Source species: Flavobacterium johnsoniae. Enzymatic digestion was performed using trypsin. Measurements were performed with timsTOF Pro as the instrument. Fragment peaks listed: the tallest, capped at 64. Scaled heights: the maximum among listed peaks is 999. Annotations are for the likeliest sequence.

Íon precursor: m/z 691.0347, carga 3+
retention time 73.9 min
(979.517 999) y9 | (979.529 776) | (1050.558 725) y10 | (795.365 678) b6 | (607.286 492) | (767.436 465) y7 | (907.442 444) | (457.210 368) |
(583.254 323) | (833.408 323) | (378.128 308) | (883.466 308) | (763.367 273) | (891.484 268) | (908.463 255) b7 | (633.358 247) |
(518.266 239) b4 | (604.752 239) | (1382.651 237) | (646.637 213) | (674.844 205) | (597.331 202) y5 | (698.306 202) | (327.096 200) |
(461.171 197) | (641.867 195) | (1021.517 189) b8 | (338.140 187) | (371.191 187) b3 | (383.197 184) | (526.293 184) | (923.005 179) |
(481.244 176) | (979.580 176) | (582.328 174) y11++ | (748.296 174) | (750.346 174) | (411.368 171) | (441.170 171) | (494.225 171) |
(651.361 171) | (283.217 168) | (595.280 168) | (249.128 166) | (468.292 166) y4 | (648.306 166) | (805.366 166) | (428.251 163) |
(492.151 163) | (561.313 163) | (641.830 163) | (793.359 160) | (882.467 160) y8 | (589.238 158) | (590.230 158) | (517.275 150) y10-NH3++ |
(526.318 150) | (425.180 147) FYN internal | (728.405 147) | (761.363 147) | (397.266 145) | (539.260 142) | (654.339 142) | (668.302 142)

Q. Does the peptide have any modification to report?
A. None to report.

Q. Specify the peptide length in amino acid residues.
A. The peptide is 18 residues long.

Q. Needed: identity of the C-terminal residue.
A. It is lysine (K).

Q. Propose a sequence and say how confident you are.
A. LQEFYNIIAPDGIEAHIK, 99%

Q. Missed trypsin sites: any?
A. No.

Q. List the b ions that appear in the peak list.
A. b3, b4, b6, b7 and b8.